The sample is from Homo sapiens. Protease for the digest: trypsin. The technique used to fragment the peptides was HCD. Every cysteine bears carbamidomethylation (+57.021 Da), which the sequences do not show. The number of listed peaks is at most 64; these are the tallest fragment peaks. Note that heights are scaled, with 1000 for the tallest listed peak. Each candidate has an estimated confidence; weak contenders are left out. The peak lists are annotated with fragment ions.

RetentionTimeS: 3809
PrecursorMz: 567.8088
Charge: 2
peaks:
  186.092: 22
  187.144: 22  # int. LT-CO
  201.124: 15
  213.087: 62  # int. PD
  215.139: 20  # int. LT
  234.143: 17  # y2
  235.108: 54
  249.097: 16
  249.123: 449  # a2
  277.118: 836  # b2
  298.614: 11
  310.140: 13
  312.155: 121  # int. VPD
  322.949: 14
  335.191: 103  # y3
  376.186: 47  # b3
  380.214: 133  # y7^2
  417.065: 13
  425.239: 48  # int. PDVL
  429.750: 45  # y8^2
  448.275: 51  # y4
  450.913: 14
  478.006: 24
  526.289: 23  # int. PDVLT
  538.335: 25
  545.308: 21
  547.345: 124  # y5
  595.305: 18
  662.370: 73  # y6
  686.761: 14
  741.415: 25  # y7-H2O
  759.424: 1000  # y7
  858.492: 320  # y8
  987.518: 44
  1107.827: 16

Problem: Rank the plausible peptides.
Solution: FEVPDVLTSK
How sure: 0.99